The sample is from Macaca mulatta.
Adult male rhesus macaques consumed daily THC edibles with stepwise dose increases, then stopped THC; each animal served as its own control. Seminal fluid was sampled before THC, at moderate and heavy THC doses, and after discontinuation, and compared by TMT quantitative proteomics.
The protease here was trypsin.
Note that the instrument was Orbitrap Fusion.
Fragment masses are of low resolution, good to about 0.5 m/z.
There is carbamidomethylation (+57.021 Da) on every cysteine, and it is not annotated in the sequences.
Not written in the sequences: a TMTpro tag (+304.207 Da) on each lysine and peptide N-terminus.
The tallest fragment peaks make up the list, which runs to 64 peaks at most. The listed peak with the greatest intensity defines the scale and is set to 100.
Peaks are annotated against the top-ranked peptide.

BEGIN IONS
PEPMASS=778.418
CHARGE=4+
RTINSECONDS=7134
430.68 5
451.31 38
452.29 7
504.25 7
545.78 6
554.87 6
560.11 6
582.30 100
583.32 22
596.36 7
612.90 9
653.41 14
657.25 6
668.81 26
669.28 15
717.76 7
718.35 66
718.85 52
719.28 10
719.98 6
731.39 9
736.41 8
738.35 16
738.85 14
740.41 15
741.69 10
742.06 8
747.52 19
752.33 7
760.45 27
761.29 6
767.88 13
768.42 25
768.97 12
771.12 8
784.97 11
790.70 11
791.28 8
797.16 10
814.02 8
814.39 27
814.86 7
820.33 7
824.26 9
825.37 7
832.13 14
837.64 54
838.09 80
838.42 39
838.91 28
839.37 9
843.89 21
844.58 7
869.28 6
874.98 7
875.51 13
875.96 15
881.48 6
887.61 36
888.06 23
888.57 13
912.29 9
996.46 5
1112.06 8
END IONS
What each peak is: y1 +K (451.31), y2 +M (582.30), y3 +A (653.41), y4 +S (740.41), y10²⁺ (731.39), y13²⁺ +VVD (888.06), b5 (747.52), b11²⁺ (718.35), b12²⁺ +V (768.42), b14²⁺ +DV (874.98), b16²⁺ +QD (996.46), y1+i (452.29), y2+i (583.32)
Sequence: SLGNALFTDLVVDVQDTFMSAMK
Confidence: probable, 90%
Close rivals: none in contention
Modified residues: only the fixed ones
Explained intensity: 32%
Backbone bonds with an ion: 11 of 22
Order not fixed by the main ion series: S1-A5, L6-L10, Q15-D16, T17-M19